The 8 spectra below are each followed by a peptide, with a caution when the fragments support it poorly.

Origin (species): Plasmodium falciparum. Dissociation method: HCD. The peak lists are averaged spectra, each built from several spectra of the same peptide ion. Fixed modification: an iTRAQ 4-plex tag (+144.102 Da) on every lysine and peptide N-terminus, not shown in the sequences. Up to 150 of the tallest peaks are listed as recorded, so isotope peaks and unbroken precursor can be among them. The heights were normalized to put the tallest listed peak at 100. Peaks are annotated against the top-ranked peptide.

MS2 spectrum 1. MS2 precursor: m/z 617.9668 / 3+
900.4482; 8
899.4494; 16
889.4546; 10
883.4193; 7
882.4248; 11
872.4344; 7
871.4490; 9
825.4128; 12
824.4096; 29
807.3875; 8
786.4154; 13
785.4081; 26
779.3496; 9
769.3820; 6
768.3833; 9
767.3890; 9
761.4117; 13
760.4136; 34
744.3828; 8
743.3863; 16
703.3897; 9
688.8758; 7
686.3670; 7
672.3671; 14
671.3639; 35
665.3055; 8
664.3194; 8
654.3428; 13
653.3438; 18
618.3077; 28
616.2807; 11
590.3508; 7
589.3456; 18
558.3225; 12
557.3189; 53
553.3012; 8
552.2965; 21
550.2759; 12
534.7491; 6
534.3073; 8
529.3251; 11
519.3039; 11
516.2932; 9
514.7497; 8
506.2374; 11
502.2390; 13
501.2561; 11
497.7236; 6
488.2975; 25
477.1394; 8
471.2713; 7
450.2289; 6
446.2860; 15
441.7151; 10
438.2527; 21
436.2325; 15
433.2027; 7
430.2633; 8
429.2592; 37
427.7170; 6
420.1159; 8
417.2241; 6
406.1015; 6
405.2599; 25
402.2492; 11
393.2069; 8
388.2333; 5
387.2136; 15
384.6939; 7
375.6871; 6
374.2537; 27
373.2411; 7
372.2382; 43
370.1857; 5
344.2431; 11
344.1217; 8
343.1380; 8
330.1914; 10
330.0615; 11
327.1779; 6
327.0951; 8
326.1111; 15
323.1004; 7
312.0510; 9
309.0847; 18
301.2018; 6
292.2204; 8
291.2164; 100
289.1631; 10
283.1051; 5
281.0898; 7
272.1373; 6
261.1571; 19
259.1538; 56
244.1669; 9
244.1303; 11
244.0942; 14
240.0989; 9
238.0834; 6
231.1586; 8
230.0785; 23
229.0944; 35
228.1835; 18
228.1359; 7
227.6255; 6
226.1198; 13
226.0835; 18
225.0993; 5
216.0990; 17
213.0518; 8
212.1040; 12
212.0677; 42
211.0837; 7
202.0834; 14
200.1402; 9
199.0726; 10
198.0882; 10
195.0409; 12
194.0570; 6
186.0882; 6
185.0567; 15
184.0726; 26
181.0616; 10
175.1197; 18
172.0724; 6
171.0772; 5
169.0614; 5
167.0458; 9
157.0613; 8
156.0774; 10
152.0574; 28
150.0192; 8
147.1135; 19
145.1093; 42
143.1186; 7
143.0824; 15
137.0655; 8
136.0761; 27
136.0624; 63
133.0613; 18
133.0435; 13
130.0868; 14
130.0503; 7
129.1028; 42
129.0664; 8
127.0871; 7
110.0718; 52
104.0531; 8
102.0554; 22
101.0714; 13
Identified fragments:
y1 +K 291.22
y2 +M[Oxidation] 438.25
y3 +N 552.30
y4 +T 653.34
y4²⁺ 327.18
y5 +N 767.39
y6 +G 824.41
b1 +N 259.15
b2 +L 372.24
b3 +G 429.26
b4 +Q 557.32
b5 +N 671.36
b6 +N 785.41
b7 +N 899.45
y2-CH4SO 374.25
y3-CH4SO 488.30
y4-CH4SO 589.35
y5-CH4SO 703.39
y5-NH3²⁺ 375.69
y6-CH4SO 760.41
y6-NH3 807.39
y7-CH4SO 889.45
b6-NH3 768.38
b7-NH3 882.42
a1 231.16
a2 344.24
a4 529.33
a7 871.45
internal-NNN 343.14
immonium Q 101.07
immonium E 102.06
immonium M 104.05
cleaved tag 145.11
y1 iso1 292.22
b2 iso1 373.24
b3 iso1 430.26
y3 iso1 553.30
b4 iso1 558.32
y4-CH4SO iso1 590.35
y4 iso1 654.34
b5 iso1 672.37
y6-CH4SO iso1 761.41
b6-NH3 iso1 769.38
b6 iso1 786.42
y6 iso1 825.41
b7-NH3 iso1 883.42
b7 iso1 900.45
Candidates:
* NLGQNNNEGNTNM[Oxidation]K (99%)
Chemical formula: C67[13C]6H122N24[15N]2O28S | Source protein: Uncharacterized protein MAL13P1.336 (MAL13P1.336, Q8ID39) | Residues whose order the peaks leave open: none

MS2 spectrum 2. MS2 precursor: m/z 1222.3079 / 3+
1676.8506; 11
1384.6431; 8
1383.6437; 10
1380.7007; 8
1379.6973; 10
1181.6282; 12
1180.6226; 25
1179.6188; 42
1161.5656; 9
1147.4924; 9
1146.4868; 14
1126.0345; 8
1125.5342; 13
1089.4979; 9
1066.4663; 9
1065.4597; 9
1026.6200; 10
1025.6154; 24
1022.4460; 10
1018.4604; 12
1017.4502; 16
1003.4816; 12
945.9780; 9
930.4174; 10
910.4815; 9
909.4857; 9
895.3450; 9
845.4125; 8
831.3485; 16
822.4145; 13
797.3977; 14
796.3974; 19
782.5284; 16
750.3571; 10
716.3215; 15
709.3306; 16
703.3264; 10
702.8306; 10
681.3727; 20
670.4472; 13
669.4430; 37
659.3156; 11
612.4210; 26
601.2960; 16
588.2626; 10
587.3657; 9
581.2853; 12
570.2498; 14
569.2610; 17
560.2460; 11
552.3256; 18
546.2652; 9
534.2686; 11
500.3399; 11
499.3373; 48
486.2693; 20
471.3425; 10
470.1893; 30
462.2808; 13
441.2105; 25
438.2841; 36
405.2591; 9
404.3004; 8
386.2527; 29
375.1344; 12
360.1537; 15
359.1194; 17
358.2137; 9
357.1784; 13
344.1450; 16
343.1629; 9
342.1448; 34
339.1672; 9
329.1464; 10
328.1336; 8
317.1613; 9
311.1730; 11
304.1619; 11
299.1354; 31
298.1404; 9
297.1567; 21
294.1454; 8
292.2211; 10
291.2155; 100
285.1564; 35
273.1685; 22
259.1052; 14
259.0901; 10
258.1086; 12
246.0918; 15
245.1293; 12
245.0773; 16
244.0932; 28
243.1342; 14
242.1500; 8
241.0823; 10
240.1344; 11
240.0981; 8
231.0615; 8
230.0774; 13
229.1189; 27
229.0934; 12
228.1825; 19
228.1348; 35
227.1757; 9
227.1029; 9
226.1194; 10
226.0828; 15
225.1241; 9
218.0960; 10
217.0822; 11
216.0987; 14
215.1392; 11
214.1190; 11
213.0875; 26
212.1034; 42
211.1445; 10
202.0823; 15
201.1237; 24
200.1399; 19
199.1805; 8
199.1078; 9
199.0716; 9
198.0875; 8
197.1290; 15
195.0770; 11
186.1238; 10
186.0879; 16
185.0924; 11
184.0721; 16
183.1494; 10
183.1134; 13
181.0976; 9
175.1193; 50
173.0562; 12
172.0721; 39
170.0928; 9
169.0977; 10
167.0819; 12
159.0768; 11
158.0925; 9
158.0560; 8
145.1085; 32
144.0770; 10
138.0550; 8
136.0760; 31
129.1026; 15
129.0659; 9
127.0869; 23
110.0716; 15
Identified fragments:
y1 +R 175.12
y4 +QQD 546.27
y5 +Y 709.33
y6 +L 822.41
y9 +PFL 1179.62
y11 +AE 1379.70
b1 +Q 273.17
b2 +I 386.25
b3 +L 499.34
b4 +L 612.42
b5 +G 669.44
b6 +I 782.53
b8 +QD 1025.62
y1-NH3 158.09
a3 471.34
internal-PAQ 297.16
internal-AEP 298.14
internal-PNS 299.14
internal-QAE 329.15
internal-LDN 343.16
internal-IQD 357.18
internal-PFL 358.21
immonium Y 136.08
cleaved tag 145.11
b3 iso1 500.34
b5 iso1 670.45
b8 iso1 1026.62
y9 iso1 1180.62
y9 iso2 1181.63
y11 iso1 1380.70
Candidates:
* QILLGIQDLLDNPNPNSPAQAEPFLLYQQDR (90%)
Chemical formula: C161[13C]3H258N43[15N]O51 | Residues whose order the peaks leave open: Q7-D8, L9-Q20, A21-E22, P23-L25, Q28-D30

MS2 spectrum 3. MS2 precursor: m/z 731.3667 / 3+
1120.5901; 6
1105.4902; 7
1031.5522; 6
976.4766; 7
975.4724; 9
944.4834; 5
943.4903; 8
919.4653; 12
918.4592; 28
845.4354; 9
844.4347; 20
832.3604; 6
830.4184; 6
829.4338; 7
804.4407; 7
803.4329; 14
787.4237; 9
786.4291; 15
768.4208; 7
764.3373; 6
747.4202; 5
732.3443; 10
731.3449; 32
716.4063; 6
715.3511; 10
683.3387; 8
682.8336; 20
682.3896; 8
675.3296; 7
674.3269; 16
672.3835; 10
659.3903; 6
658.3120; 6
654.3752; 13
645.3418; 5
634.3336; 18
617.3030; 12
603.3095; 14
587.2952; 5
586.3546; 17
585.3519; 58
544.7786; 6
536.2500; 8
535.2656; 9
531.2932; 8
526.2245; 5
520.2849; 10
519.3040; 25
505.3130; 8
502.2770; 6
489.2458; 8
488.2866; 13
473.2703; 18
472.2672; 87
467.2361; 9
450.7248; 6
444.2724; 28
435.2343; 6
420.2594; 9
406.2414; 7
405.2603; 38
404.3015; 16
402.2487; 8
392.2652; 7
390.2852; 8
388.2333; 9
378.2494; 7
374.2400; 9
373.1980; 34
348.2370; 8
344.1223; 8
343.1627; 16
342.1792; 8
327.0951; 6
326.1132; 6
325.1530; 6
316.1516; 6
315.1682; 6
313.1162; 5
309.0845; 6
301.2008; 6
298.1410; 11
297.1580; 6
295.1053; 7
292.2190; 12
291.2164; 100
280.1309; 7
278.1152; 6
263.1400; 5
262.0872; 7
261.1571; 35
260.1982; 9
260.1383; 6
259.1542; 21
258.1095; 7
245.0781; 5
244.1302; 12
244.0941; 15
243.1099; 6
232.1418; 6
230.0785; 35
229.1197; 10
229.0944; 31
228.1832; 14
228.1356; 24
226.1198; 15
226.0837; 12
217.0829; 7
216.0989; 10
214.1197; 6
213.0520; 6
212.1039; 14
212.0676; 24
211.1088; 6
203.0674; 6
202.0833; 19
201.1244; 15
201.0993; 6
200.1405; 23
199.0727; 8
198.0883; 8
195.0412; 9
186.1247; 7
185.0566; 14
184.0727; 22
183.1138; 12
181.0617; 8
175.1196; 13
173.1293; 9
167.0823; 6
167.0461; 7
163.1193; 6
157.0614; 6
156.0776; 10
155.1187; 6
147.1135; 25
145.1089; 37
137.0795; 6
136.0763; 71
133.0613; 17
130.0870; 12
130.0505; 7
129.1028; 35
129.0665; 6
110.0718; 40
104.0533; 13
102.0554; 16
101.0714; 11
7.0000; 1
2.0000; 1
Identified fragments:
y1 +K 291.22
y2 +N 405.26
y3 +N 519.30
b1 +N 259.15
b3 +TE 489.25
b4 +Q 617.30
b6 +NI 844.43
b7 +M 975.47
y2-NH3 388.23
y3-NH3 502.28
immonium Q 101.07
immonium E 102.06
immonium M 104.05
cleaved tag 145.11
y1 iso1 292.22
b6 iso1 845.44
b7 iso1 976.48
Candidates:
* NTEQNIMLNDELNNNK (99%)
Chemical formula: C84[13C]6H150N26[15N]2O33S | Residues whose order the peaks leave open: T2-E3, N5-I6, L8-N13

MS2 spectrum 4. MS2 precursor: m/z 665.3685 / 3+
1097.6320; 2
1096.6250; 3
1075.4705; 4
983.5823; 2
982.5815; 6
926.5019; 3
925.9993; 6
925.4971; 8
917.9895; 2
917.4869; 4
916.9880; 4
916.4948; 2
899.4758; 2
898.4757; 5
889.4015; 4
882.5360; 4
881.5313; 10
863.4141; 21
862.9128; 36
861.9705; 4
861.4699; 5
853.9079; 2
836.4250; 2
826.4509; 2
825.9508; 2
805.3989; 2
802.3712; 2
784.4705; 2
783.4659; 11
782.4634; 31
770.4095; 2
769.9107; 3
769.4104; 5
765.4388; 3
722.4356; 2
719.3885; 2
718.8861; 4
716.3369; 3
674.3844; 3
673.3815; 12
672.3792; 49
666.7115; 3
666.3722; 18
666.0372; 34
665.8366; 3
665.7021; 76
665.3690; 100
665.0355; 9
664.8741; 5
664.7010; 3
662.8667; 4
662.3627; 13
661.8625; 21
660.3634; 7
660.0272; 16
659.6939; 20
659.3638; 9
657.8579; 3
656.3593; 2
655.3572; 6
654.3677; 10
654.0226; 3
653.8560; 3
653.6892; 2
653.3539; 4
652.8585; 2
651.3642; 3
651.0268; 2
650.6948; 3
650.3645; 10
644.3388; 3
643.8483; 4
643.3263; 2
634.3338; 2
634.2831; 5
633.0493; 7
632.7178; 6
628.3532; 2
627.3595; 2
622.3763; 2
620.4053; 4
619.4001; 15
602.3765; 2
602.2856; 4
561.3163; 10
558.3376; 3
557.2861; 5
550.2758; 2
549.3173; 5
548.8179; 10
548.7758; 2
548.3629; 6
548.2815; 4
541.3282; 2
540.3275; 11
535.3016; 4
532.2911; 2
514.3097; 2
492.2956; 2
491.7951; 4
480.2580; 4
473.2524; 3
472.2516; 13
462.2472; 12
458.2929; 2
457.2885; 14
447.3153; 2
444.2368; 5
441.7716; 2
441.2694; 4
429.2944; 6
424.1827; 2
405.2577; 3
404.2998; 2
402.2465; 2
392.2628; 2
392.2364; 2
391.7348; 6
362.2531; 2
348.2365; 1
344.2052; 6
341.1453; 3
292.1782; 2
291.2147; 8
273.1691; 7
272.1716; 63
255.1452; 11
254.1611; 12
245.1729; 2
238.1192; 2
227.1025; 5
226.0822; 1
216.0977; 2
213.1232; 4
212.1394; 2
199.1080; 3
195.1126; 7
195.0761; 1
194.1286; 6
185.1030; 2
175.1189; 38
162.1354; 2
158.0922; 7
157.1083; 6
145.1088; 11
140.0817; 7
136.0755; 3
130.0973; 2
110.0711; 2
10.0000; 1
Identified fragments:
y1 +R 175.12
y2 +K 447.32
y3 +T 548.36
y4 +A 619.40
y5 +Y 782.46
y5²⁺ 391.73
y6 +V 881.53
y6²⁺ 441.27
y7 +T 982.58
y7²⁺ 491.80
y8 +N 1096.63
y8²⁺ 548.82
y10²⁺ +PE 661.86
y11²⁺ +N 718.89
y13²⁺ +IT 825.95
y14²⁺ +A 861.47
b1 +Q 273.17
b2 +A 344.21
b3 +I 457.29
b4 +T 558.34
b5 +N 672.38
b7 +PE 898.48
y1-H2O 157.11
y1-NH3 158.09
y4-NH3 602.38
y5-NH3 765.44
y10-H2O²⁺ 652.86
y10-NH3²⁺ 653.35
b4-H2O 540.33
b5-H2O 654.37
b5-NH3 655.36
a1 245.17
a3 429.29
precursor-H2O³⁺ 659.36
precursor-NH3³⁺ 659.69
precursor³⁺ 665.37
internal-PE-CO 199.11
internal-TN 216.10
internal-PE 227.10
internal-NPE 341.15
immonium Y 136.08
cleaved tag 145.11
y5²⁺ iso1 392.24
y6²⁺ iso1 441.77
b3 iso1 458.29
y7²⁺ iso1 492.30
b4-H2O iso1 541.33
y8²⁺ iso1 549.32
y4 iso1 620.41
y10-NH3²⁺ iso1 653.86
b5-NH3 iso1 656.36
precursor-NH3³⁺ iso1 660.03
precursor-NH3³⁺ iso2 660.36
y10²⁺ iso1 662.36
y10²⁺ iso2 662.87
precursor³⁺ iso1 665.70
precursor³⁺ iso2 666.04
precursor³⁺ iso3 666.37
b5 iso1 673.38
b5 iso2 674.38
y11²⁺ iso1 719.39
y5 iso1 783.47
y5 iso2 784.47
y13²⁺ iso1 826.45
y14²⁺ iso1 861.97
y6 iso1 882.54
b7 iso1 899.48
y7 iso1 983.58
y8 iso1 1097.63
Candidates:
* QAITNPENTVYATKR (99%)
Chemical formula: C81[13C]6H144N24[15N]2O27 | Residues whose order the peaks leave open: P6-E7

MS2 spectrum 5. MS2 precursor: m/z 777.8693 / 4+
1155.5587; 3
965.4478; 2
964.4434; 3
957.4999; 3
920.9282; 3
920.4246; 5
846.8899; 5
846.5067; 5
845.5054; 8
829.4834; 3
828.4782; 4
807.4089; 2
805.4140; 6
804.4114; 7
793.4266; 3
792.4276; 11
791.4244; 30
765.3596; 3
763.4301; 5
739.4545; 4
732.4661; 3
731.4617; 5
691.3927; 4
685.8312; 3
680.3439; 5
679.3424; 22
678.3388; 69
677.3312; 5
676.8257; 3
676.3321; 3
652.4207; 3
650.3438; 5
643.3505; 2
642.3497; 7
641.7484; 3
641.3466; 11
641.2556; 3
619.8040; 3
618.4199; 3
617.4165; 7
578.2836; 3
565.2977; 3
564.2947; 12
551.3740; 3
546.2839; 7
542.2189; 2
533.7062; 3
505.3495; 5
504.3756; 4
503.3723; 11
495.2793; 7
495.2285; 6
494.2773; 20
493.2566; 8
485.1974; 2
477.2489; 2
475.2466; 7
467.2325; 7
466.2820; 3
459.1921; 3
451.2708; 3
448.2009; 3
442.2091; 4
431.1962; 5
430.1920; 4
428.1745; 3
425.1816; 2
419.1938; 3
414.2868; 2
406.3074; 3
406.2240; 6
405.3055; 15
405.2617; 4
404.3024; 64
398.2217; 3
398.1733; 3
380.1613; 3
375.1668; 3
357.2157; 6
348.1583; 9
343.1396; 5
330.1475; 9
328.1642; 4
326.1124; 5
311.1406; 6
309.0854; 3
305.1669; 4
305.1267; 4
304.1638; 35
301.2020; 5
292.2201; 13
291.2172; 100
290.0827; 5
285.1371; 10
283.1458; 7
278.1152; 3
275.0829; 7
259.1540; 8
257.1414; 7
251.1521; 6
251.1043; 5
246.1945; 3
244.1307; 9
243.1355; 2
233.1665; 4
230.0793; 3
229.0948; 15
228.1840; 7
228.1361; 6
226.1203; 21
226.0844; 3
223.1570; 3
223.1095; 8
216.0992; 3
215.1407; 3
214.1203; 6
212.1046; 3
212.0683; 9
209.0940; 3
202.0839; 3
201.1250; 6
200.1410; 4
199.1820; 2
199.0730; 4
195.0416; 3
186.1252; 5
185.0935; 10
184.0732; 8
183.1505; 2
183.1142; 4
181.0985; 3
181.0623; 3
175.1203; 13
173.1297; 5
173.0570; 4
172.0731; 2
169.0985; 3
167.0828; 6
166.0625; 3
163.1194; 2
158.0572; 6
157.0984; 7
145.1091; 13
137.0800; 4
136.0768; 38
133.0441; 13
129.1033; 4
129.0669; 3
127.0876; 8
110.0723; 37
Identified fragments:
y1 +R 175.12
y2 +E 304.16
y3 +D 419.19
y4 +K 691.39
y6 +HE 957.50
b1 +N 259.15
b2 +F 406.22
b3 +S 493.26
b4 +A 564.29
b5 +N 678.34
b6 +L 791.42
y8-H3PO4 1155.56
y8-H3PO4²⁺ 578.28
y10-H3PO4²⁺ 685.83
b3-H2O 475.25
b4-H2O 546.28
a5 650.34
a6 763.43
internal-PSY-H2O 330.15
internal-PSY 348.16
internal-SYF-H2O 380.16
internal-SYF 398.17
internal-PSYF 495.23
immonium H 110.07
immonium Y 136.08
cleaved tag 145.11
immonium Y iso1 137.08
y2 iso1 305.17
b4 iso1 565.30
b5 iso1 679.34
b5 iso2 680.34
b6 iso1 792.43
b6 iso2 793.43
Candidates:
* NFSANLIEPSYFINTS[Phospho]EHEKDER (60%)
* NFSANLIEPSY[Phospho]FINTSEHEKDER (15%)
* NFSANLIEPSYFINT[Phospho]SEHEKDER (10%)
* NFSANLIEPS[Phospho]YFINTSEHEKDER (10%)
The fragments leave the site open.

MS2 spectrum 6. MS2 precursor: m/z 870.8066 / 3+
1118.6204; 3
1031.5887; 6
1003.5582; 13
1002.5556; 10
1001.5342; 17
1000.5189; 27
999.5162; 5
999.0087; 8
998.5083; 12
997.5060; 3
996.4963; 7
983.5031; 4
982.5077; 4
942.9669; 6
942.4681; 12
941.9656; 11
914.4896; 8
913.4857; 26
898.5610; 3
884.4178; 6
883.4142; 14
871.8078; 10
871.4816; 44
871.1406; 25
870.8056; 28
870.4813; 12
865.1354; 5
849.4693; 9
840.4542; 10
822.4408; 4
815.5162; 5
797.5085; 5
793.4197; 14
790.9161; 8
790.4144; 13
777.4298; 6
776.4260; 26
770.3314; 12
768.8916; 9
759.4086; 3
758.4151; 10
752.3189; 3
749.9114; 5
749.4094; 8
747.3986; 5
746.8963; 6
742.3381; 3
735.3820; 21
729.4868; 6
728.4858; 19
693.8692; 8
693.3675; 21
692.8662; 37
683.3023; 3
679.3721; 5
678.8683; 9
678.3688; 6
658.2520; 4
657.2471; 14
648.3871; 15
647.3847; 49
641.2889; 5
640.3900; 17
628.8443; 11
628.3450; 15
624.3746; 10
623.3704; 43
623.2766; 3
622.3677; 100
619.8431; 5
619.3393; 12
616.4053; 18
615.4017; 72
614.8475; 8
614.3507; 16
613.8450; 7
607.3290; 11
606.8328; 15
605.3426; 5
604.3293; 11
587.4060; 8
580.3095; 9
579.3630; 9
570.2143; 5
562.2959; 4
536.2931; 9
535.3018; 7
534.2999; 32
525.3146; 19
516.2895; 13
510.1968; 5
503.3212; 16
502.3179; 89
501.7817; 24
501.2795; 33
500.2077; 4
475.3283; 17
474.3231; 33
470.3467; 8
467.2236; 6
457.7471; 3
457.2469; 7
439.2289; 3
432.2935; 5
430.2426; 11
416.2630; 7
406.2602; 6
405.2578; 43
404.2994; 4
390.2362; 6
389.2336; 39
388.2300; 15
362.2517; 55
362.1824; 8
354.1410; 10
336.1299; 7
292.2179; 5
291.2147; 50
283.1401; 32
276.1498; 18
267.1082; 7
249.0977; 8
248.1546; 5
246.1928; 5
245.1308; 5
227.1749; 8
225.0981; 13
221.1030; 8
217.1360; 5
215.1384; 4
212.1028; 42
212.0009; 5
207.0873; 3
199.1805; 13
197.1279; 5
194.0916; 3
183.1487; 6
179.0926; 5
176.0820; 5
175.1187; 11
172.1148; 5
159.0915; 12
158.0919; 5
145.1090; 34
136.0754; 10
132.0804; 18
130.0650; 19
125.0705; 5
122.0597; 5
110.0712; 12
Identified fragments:
y1 +K 291.21
y2 +N 405.26
y3 +E 534.30
y4 +L 647.38
y5 +E 776.43
y6 +H 913.49
y6²⁺ 457.25
y7 +S 1000.52
y9²⁺ +LL 613.85
y10²⁺ +E 678.37
y11²⁺ +H 746.90
y12²⁺ +S 790.41
y15²⁺ +STD 941.97
y16²⁺ +L 998.51
b1 +M 276.15
b2 +L 389.23
b3 +I 502.32
b4 +L 615.40
b5 +L 728.49
b6 +S 815.52
b8 +TD 1031.59
b9 +S 1118.62
b10²⁺ +H 628.35
b11²⁺ +E 692.87
b12²⁺ +L 749.41
b14²⁺ +LS 849.47
y2-NH3 388.23
y3-H2O 516.29
y5-H2O 758.42
b6-H2O 797.51
b7-H2O 898.56
b10-H2O²⁺ 619.34
b14-H2O²⁺ 840.45
a1 248.15
a3 474.32
a4 587.41
precursor-NH3³⁺ 865.14
precursor³⁺ 870.81
internal-LI-CO 199.18
internal-SH-H2O 207.09
internal-SH 225.10
internal-LI 227.17
internal-HE-H2O 249.10
internal-HE 267.11
internal-SHE-H2O 336.13
internal-SHE 354.14
internal-SHEL 467.22
immonium H 110.07
cleaved tag 145.11
y1 iso1 292.22
b2 iso1 390.24
y2 iso1 406.26
y6²⁺ iso1 457.75
a3 iso1 475.33
b3 iso1 503.32
y3 iso1 535.30
b4 iso1 616.41
b10-H2O²⁺ iso1 619.84
b10²⁺ iso1 628.84
y4 iso1 648.39
y10²⁺ iso1 678.87
y10²⁺ iso2 679.37
b11²⁺ iso1 693.37
b11²⁺ iso2 693.87
b5 iso1 729.49
y11²⁺ iso1 747.40
b12²⁺ iso1 749.91
y5-H2O iso1 759.41
y5 iso1 777.43
y12²⁺ iso1 790.92
precursor³⁺ iso1 871.14
precursor³⁺ iso2 871.48
precursor³⁺ iso3 871.81
y6 iso1 914.49
y15²⁺ iso1 942.47
y15²⁺ iso2 942.97
y16²⁺ iso1 999.01
y16²⁺ iso2 999.52
y7 iso1 1001.53
Candidates:
* MLILLSTDSHELLSHELENK (99%)
Chemical formula: C109[13C]6H192N28[15N]2O36S | Residues whose order the peaks leave open: T7-D8

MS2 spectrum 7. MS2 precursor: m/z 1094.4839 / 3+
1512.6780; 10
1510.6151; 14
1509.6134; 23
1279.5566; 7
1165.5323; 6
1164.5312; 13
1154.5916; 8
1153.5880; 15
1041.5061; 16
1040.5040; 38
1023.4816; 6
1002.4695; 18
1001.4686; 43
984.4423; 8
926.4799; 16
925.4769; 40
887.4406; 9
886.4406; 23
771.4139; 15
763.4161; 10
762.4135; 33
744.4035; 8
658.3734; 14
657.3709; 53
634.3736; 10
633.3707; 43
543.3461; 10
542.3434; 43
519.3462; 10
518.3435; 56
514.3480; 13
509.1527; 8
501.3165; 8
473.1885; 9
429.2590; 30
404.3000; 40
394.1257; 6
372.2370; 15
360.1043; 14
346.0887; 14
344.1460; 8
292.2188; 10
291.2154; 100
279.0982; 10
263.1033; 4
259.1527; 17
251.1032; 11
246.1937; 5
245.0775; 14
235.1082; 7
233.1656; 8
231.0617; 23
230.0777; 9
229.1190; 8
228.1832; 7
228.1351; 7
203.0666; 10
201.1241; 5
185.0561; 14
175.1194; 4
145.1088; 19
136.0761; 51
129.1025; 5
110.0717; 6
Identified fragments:
y1 +K 291.22
y2 +L 404.30
y3 +N 518.34
y4 +D 633.37
y5 +E 762.41
y6 +Y 925.48
y7 +D 1040.50
y8 +L 1153.59
y11 +DDE 1512.68
b1 +N 259.15
b2 +L 372.24
b3 +G 429.26
b4 +L 542.34
b5 +D 657.37
b6 +N 771.41
b7 +D 886.44
b8 +D 1001.47
b9 +Y 1164.53
b10 +D 1279.56
b12 +DD 1509.61
y3-NH3 501.32
y5-H2O 744.40
y7-NH3 1023.48
b8-NH3 984.44
a4 514.35
internal-LD-CO 201.12
internal-DD-CO 203.07
internal-NL 228.14
internal-LD 229.12
internal-DN 230.08
internal-DD 231.06
internal-DF-CO 235.11
internal-DE 245.08
internal-DY-CO 251.10
internal-DF 263.10
internal-DY 279.10
internal-IDD 344.15
internal-DDD 346.09
internal-DDE 360.10
internal-DDY 394.13
internal-IDDE 473.19
internal-DDYD 509.15
immonium Y 136.08
cleaved tag 145.11
y1 iso1 292.22
y3 iso1 519.35
b4 iso1 543.35
y4 iso1 634.37
b5 iso1 658.37
y5 iso1 763.42
b7 iso1 887.44
y6 iso1 926.48
b8 iso1 1002.47
y7 iso1 1041.51
y8 iso1 1154.59
b9 iso1 1165.53
b12 iso1 1510.62
Candidates:
* NLGLDNDDYDDDFIDDELDYEDNLK (99%)
Chemical formula: C135[13C]6H205N31[15N]2O57 | Residues whose order the peaks leave open: F13-I14, D15-E17

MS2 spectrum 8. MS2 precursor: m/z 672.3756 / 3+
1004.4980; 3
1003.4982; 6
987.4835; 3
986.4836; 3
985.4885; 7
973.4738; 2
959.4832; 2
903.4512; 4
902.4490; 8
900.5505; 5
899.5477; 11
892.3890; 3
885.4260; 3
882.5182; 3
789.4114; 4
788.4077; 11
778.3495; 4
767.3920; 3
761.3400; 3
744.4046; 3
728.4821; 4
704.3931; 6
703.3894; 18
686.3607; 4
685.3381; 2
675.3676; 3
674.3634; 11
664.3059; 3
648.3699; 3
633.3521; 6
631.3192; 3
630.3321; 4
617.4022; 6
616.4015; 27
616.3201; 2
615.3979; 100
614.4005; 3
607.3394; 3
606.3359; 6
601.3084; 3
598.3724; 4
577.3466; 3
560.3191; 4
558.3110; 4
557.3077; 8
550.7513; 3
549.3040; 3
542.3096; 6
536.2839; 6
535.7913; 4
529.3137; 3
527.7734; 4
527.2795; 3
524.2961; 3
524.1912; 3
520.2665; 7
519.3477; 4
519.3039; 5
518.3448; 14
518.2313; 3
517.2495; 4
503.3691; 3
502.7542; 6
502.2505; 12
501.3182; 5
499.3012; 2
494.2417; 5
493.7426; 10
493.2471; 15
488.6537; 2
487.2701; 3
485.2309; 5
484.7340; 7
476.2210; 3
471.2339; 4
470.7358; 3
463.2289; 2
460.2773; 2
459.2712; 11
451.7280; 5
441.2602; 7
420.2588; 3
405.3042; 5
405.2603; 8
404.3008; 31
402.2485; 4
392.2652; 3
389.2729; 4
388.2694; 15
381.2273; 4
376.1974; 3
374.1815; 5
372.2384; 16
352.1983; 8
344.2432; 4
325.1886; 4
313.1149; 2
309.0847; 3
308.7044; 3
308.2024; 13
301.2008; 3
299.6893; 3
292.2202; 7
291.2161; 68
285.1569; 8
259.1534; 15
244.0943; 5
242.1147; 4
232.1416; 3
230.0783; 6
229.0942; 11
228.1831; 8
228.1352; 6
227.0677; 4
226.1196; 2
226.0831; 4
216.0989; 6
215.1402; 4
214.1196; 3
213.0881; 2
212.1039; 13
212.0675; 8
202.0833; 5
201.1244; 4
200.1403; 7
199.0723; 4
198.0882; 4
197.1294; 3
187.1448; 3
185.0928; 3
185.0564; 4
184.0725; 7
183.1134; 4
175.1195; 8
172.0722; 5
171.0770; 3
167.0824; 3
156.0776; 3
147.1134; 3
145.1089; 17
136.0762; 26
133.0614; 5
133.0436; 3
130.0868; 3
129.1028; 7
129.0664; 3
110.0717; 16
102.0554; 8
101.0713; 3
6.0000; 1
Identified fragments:
y1 +K 291.22
y2 +L 404.30
y3 +N 518.34
y4 +P 615.40
y4²⁺ 308.20
y5 +I 728.48
y7 +GN 899.55
b1 +N 259.15
b2 +I 372.24
b3 +S 459.27
b4 +T 560.32
b5 +N 674.36
b6 +N 788.41
b7 +N 902.45
b8 +T 1003.50
y3-NH3 501.32
y4-NH3 598.37
y4-NH3²⁺ 299.69
y7-NH3 882.52
b3-H2O 441.26
b4-H2O 542.31
b7-NH3 885.43
b8-H2O 985.49
a2 344.24
internal-GN 172.07
internal-IS-H2O 183.11
internal-TL-CO 187.14
internal-TL-H2O 197.13
internal-TN-H2O 198.09
internal-NI-CO 200.14
internal-IS 201.12
internal-PN 212.10
internal-TL 215.14
internal-TN 216.10
internal-NI 228.14
internal-NN 229.09
internal-LGN 285.16
internal-NIP 325.19
cleaved tag 145.11
y1 iso1 292.22
y4²⁺ iso1 308.70
y2 iso1 405.30
b3 iso1 460.28
y3 iso1 519.35
y4 iso1 616.40
y4 iso2 617.40
b5 iso1 675.37
b6 iso1 789.41
y7 iso1 900.55
b7 iso1 903.45
b8-H2O iso1 986.48
b8-H2O iso2 987.48
b8 iso1 1004.50
Candidates:
* NISTNNNTLGNIPNLK (99%)
Chemical formula: C80[13C]6H147N25[15N]2O28 | Residues whose order the peaks leave open: G10-N11